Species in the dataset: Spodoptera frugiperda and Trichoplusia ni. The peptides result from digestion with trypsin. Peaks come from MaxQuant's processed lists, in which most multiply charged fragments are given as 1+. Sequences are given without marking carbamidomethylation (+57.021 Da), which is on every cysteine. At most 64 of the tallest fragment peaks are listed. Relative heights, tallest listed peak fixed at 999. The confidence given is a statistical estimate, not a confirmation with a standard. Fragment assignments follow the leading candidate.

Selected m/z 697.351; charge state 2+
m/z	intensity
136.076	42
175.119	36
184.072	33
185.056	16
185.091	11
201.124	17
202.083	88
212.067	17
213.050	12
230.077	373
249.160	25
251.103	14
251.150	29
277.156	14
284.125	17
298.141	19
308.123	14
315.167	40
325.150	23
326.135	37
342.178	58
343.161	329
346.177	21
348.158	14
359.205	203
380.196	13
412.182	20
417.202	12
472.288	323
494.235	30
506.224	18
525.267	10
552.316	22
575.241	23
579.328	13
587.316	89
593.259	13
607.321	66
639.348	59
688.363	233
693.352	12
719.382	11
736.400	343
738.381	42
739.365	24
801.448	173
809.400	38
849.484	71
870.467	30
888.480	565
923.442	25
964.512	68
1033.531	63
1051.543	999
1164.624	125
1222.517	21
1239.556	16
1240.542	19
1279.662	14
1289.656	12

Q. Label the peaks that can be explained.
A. y1 +R 175.119; y3 +PS 359.205; y4 +I 472.288; y5 +D 587.316; y6 +T 688.363; y7 +L 801.448; y8 +S 888.480; y9 +Y 1051.543; y10 +I 1164.624; y11 +D 1279.662; b2 +ND 230.077; b3 +I 343.161; b4 +Y 506.224; b5 +S 593.259; y3-NH3 342.178; y8-H2O 870.467; y9-H2O 1033.531; b2-H2O 212.067; b2-NH3 213.050; b3-H2O 325.150; b3-NH3 326.135; b5-H2O 575.241; a2 202.083; a3 315.167; int. PS 185.091; int. SL 201.124; int. IY-CO 249.160; int. YS 251.103; int. IY 277.156; int. SLTD 417.202; imm(Y) 136.076

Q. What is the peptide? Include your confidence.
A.
1. NDIYSLTDIPSR (99%)

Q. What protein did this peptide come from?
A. FAS-associated factor 1 isoform X1 (LOC113502954, A0A7E5WIJ1, Trichoplusia ni), residues 212 to 223.